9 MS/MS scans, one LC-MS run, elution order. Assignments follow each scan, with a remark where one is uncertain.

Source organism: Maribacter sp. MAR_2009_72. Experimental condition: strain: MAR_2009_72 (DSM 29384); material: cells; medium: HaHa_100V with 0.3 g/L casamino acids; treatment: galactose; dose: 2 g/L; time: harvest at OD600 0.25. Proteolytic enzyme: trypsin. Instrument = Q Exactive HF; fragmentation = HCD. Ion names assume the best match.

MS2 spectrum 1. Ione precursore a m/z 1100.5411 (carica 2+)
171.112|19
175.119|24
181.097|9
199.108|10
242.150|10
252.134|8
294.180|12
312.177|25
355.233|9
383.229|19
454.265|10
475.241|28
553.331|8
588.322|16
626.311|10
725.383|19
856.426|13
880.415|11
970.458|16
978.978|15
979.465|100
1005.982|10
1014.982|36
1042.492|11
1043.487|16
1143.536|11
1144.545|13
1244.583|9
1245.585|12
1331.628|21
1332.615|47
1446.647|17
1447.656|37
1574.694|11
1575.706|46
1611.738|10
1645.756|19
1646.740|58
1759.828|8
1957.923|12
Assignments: 175.119 y1 +R | 312.177 y2 +H | 475.241 y3 +Y | 588.322 y4 +L | 725.383 y5 +H | 856.426 y6 +M | 1042.492 y8 +GE | 1143.536 y9 +T | 1244.583 y10 +T | 1331.628 y11 +S | 1446.647 y12 +D | 1575.706 y13 +Q[Deamidated] | 1646.740 y14 +A | 1759.828 y15 +L | 880.415 y15++ | 1957.923 y17 +PT | 979.465 y17++ | 1014.982 y18++ +A | 171.112 b2 +AV | 242.150 b3 +A | 553.331 b6 +PTL | 1611.738 b16 | 970.458 y17-H2O++ | 1005.982 y18-H2O++ | 181.097 int. PT-H2O | 199.108 int. PT | 383.229 int. APTL | 1043.487 y8 iso1 | 1144.545 y9 iso1 | 1245.585 y10 iso1 | 1447.656 y12 iso1
Best candidate: AVAPTLAQ[Deamidated]DSTTGEMHLYHR selected as M+1, probability 0.85
Bond coverage: 16 of 19; Residues whose order the peaks leave open: A1-V2, P4-T5, G13-E14

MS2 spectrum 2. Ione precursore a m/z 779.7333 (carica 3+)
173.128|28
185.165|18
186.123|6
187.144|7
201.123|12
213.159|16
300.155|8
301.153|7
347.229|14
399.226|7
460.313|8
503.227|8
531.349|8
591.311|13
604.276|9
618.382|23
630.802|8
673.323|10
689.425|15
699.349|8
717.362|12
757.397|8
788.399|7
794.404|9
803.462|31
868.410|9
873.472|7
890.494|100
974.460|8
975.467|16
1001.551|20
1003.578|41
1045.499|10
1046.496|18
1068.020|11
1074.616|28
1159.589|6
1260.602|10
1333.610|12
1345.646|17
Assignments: 347.229 y3 +TVK | 460.313 y4 +L | 531.349 y5 +A | 618.382 y6 +S | 689.425 y7 +A | 803.462 y8 +N | 890.494 y9 +S | 1003.578 y10 +I | 1074.616 y11 +A | 186.123 b2 +GK | 301.153 b3 +D | 503.227 b5 +MA | 604.276 b6 +T | 717.362 b7 +I | 788.399 b8 +A | 1333.610 b14 | 873.472 y9-NH3 | 699.349 b7-H2O | 173.128 int. IS-CO | 201.123 int. IS
Best candidate: GKDMATIASDNGTAISNASALTVK selected as M+1, probability 0.98
Bond coverage: 15 of 23; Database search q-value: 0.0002; Residues whose order the peaks leave open: G1-K2, M4-A5, S9-T13, T22-K24

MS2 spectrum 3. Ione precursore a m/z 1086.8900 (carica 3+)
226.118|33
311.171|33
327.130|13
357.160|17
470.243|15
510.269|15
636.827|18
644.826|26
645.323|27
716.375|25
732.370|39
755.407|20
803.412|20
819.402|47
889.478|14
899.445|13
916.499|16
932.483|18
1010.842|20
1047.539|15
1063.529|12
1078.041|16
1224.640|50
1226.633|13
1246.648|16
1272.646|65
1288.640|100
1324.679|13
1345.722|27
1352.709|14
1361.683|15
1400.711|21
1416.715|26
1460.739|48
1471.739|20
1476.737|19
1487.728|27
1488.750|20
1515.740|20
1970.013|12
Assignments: 732.370 y6 | 819.402 y7 +S | 932.483 y8 +L | 1063.529 y9 +M | 1288.640 y11 +PQ | 644.826 y11++ | 1416.715 y13 +GA | 1487.728 y14 +A | 899.445 y17++ +PNV | 889.478 b8 | 1246.648 b12 | 1345.722 b13 +V | 1460.739 b14 +D | 1970.013 b20 | 755.407 y7-CH4SO | 1224.640 y11-CH4SO | 1047.539 y20-NH3++ | 226.118 int. PQ | 311.171 int. PNV | 327.130 int. DPN | 357.160 int. PQM | 470.243 int. PQML | 510.269 int. PNVAGA | 645.323 y11++ iso1
Best candidate: KTTMTLNVNSGVVDPNVAGAPQMLSPLEM[Oxidation]AR selected as M+1, probability 0.90
Bond coverage: 11 of 30; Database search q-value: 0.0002; Residues whose order the peaks leave open: K1-V8, N9-V12, P15-V17, G19-A20, P21-Q22, P26-R31

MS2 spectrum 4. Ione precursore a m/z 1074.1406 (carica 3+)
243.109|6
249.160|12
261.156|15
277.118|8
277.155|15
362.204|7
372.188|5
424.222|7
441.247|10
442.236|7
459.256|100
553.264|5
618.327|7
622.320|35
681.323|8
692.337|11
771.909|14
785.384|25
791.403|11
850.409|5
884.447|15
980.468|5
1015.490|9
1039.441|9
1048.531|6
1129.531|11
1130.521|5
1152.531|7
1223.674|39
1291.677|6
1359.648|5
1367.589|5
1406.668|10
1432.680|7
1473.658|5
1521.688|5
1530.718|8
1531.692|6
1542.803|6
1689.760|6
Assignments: 261.156 y2 +NK | 362.204 y3 +T | 459.256 y4 +P | 622.320 y5 +Y | 785.384 y6 +Y | 884.447 y7 +V | 1015.490 y8 +M | 1129.531 y9 +N | 1473.658 y12 +DTQ | 1689.760 y14 +SE | 277.155 b2 +YL | 424.222 b3 +F | 553.264 b4 +E | 681.323 b5 +Q | 1039.441 b9 | 1152.531 b10 +L | 441.247 y4-H2O | 442.236 y4-NH3 | 249.160 a2 | 243.109 int. QN | 277.118 int. FE
Best candidate: YLFEQN[Deamidated]GADLSQYSEDTQNMVYYPTNK selected as M+1, probability 0.90
Bond coverage: 16 of 26; Residues whose order the peaks leave open: Y1-L2, N6-D9, S11-Y13, S14-E15, D16-Q18, N26-K27

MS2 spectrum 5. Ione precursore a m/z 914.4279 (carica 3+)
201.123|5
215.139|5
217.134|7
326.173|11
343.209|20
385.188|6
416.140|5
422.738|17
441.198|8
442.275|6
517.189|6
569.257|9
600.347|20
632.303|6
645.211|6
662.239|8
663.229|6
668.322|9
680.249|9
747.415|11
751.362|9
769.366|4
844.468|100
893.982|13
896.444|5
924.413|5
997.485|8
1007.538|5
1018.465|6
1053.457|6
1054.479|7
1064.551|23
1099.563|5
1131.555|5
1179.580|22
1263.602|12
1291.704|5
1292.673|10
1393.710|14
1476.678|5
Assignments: 343.209 y3 +PAR | 442.275 y4 +V | 600.347 y6 +GT | 747.415 y7 +F | 844.468 y8 +P | 422.738 y8++ | 1007.538 y9 +Y | 1064.551 y10 +G | 1179.580 y11 +D | 1292.673 y12 +L | 1393.710 y13 +T | 416.140 b4 | 517.189 b5 +T | 680.249 b6 +Y | 662.239 b6-H2O | 663.229 b6-NH3 | 201.123 int. VT | 215.139 int. TL | 326.173 int. PLD | 441.198 int. PLDD | 569.257 int. PLDDGA
Best candidate: ADNDTYPLDDGAVTLDGYPFGTVPAR selected as M+1, probability 0.99
Bond coverage: 13 of 25; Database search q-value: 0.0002; Residues whose order the peaks leave open: A1-D4, P7-V13, G21-T22, P24-R26

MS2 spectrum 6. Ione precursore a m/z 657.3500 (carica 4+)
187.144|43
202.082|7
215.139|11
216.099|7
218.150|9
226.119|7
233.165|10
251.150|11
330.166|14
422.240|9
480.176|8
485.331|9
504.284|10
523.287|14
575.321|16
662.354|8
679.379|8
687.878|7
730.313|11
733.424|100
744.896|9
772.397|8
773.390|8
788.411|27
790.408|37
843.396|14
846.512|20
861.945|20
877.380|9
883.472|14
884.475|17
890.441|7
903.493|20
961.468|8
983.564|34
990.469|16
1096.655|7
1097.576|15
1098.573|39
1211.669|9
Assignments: 218.150 y2 +AK | 422.240 y4 +GF | 523.287 y5 +T | 733.424 y7 +PI | 846.512 y8 +I | 983.564 y9 +H | 1096.655 y10 +I | 1211.669 y11 +D | 687.878 y12++ +Y | 744.896 y13++ +N | 788.411 y14++ +S | 861.945 y15++ +F | 504.284 b4 | 575.321 b5 +A | 662.354 b6 +S | 790.408 b7 +Q | 903.493 b8 +L | 890.441 b15++ | 226.119 b2-H2O | 772.397 b7-H2O | 773.390 b7-NH3 | 187.144 int. IT-CO | 202.082 int. SN | 215.139 int. IT | 216.099 int. SQ | 251.150 int. IH | 480.176 int. SNYD
Best candidate: DKLFASQLFSNYDIHIPITGFAK selected as M+1, probability 0.99
Bond coverage: 16 of 22; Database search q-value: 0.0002; Residues whose order the peaks leave open: D1-F4, P17-I18, G20-F21, A22-K23

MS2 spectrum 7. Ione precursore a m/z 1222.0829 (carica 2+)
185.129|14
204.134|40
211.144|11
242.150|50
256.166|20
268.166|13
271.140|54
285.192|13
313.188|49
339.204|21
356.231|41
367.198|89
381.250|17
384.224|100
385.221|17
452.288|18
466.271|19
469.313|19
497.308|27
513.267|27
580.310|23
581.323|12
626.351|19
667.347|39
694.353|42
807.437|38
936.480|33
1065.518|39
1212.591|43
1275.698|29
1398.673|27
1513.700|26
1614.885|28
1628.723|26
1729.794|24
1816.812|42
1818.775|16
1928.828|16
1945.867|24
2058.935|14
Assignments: 204.134 y2 +GK | 367.198 y3 +Y | 466.271 y4 +V | 580.310 y5 +N | 694.353 y6 +N | 807.437 y7 +L | 936.480 y8 +E | 1065.518 y9 +E | 1212.591 y10 +F | 1398.673 y11 +W | 1513.700 y12 +D | 1628.723 y13 +D | 1816.812 y15 +ST | 2058.935 y17 +LE | 242.150 b3 +GAI | 313.188 b4 +A | 384.224 b5 +A | 497.308 b6 +L | 626.351 b7 +E | 1928.828 y16-NH3 | 285.192 a4 | 356.231 a5 | 469.313 a6 | 185.129 int. AI | 256.166 int. AIA
Best candidate: GAIAALESTDDWFEELNNVYGK selected as M+1, probability 0.99
Bond coverage: 17 of 21; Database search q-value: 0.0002; Residues whose order the peaks leave open: G1-I3, S8-T9, G21-K22

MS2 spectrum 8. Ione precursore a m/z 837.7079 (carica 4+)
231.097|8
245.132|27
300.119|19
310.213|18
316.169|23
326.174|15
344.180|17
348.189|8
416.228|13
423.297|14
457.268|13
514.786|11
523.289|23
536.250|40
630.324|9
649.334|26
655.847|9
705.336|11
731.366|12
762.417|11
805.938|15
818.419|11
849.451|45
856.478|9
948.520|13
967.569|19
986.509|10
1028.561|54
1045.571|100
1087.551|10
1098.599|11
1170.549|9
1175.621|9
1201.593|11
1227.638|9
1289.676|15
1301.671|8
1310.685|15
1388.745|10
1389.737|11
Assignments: 348.189 y3 +NSK | 536.250 y5 +GM | 649.334 y6 +I | 762.417 y7 +L | 849.451 y8 +S | 948.520 y9 +V | 1045.571 y10 +P | 523.289 y10++ | 1388.745 y25++ | 344.180 b3 +ITE | 457.268 b4 +I | 856.478 b8 | 805.938 b14++ | 316.169 y6-H2O++ | 416.228 y8-H2O++ | 326.174 b3-H2O | 231.097 int. TE | 310.213 int. LPV
Best candidate: ITEILTNALNIEREFITESLPVSLIGMNSK selected as M+2, probability 0.90
Bond coverage: 12 of 29; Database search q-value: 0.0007; Residues whose order the peaks leave open: I1-E3, T6-A8, L9-E14, F15-L20, G26-M27, N28-K30

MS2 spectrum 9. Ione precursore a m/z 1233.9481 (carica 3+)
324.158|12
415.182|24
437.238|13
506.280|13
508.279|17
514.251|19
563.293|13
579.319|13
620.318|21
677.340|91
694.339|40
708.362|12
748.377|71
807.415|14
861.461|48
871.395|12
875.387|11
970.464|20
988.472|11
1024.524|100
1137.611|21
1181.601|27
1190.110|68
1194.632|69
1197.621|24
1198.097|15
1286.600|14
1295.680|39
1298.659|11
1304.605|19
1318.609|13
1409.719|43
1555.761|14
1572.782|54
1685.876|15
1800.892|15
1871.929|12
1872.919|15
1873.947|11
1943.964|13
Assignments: 506.280 y4 | 563.293 y5 +G | 620.318 y6 +G | 677.340 y7 +G | 748.377 y8 +A | 861.461 y9 +L | 1024.524 y10 +Y | 1137.611 y11 +I | 1194.632 y12 +G | 1295.680 y13 +T | 1409.719 y14 +N | 1572.782 y15 +Y | 1685.876 y16 +I | 1800.892 y17 +D | 1871.929 y18 +A | 1198.097 y23++ | 415.182 b4 | 514.251 b5 +V | 875.387 b8 +MET | 988.472 b9 +L | 1304.605 b12 +SQT | 1555.761 y15-NH3 | 970.464 b9-H2O | 1286.600 b12-H2O | 1872.919 y18 iso1
Best candidate: VEDAVMETLSQTP[Oxidation]PELAADIYNTGIYLAGGGSMLR selected as M+1, probability 0.45 or VEDAVMETLSQTPP[Oxidation]ELAADIYNTGIYLAGGGSMLR selected as M+1, probability 0.45